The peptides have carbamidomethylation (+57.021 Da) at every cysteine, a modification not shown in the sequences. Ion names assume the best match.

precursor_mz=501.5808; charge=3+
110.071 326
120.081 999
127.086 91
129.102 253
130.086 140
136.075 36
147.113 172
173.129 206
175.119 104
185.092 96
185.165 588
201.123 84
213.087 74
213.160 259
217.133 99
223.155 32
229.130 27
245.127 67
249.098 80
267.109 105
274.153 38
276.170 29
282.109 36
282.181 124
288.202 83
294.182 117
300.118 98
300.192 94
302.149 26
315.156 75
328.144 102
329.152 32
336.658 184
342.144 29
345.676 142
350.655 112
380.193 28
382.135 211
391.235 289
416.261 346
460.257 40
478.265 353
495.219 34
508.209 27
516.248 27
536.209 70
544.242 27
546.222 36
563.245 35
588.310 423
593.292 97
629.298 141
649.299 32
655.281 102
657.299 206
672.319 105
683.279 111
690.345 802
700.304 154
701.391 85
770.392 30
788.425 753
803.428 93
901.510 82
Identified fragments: 110.071 (Imm-H) | 120.081 (Imm-F) | 129.102 (y_1-H2O) | 130.086 (y_1-NH3) | 147.113 (y_1) | 185.092 (internal SP) | 213.087 (internal PD) | 217.133 (internal PF-CO) | 245.127 (internal PF) | 249.098 (internal EH-H2O) | 267.109 (internal EH) | 276.170 (y_2-H2O) | 282.109 (internal PDS-H2O) | 294.182 (y_2) | 300.118 (internal PDS) | 302.149 (b_2-NH3) | 342.144 (b_5-NH3^2) | 345.676 (y_6^2) | 350.655 (b_5^2) | 380.193 (internal EHI) | 382.135 (internal DEH) | 391.235 (y_3) | 460.257 (y_4-H2O) | 478.265 (y_4) | 495.219 (internal DEHI) | 544.242 (internal PDSPF) | 546.222 (b_4-NH3) | 563.245 (b_4) | 593.292 (y_5) | 683.279 (b_5-NH3) | 690.345 (y_6) | 700.304 (b_5) | 803.428 (y_7)
First choice: FK(+43.01)DEHIPDSPFK (weak) or (+43.01)-FKDEHIPDSPFK (very weak)
The fragments leave the site open.
Source protein: Filamin-A (DPMN_032751, A0A9D4RKE0)
Observed mass: 1501.721 Da

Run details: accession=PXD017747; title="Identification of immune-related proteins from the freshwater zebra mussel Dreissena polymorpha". The sample originates from Dreissena polymorpha. The proteins underwent trypsin digestion. Instrument for these spectra: Q Exactive HF.